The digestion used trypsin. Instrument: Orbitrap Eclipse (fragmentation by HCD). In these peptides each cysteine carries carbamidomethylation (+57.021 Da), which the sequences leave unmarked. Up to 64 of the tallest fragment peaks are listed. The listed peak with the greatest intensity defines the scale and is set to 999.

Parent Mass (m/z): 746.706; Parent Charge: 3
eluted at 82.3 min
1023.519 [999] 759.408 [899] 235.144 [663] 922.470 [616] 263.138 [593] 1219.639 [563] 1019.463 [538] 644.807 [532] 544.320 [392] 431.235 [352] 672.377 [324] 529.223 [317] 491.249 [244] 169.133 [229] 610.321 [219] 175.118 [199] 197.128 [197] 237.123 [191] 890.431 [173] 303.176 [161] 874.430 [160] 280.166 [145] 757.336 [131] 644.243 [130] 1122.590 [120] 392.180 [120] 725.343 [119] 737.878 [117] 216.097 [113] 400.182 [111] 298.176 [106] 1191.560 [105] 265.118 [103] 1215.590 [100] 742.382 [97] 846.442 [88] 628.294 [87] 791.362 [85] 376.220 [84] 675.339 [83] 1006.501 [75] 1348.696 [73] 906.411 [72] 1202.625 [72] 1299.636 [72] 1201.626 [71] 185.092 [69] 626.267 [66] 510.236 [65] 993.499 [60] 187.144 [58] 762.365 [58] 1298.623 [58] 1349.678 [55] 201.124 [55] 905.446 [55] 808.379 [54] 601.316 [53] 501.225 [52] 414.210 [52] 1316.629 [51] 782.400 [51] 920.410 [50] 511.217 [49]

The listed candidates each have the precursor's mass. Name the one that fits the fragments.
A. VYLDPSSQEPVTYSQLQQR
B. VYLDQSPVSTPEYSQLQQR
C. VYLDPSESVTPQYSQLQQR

VYLDPSSQEPVTYSQLQQR, choice A. Looking at matched b and y ions, we get 23 for A, 12 for B and 14 for C.

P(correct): 0.99
Identified fragments: y8 = 1023.519, y6 = 759.408, a2 = 235.144, y7 = 922.470, b2 = 263.138, y10 = 1219.639, b9 = 1019.463, y4 = 544.320, y3 = 431.235, y5 = 672.377, internal PSSQE = 529.223, b4 = 491.249, internal PV-CO = 169.133, y10++ = 610.321, y1 = 175.118, internal PV = 197.128, internal TY-CO = 237.123, b8 = 890.431, y2 = 303.176, y15++ = 874.430, internal PVT-H2O = 280.166, y9 = 1122.590, internal YLD = 392.180, internal SQ = 216.097, internal PSSQ = 400.182, internal PVT = 298.176, internal TY = 265.118, b11 = 1215.590, y6-NH3 = 742.382, b3 = 376.220, b6 = 675.339, y8-NH3 = 1006.501, y11 = 1348.696, y10-NH3 = 1202.625, b12-H2O isotope = 1299.636, y10-H2O = 1201.626, internal PS = 185.092, b7 = 762.365, b12-H2O = 1298.623, internal VT = 201.124, y7-NH3 = 905.446, y10-H2O++ = 601.316, y3-NH3 = 414.210, b12 = 1316.629, y13++ = 782.400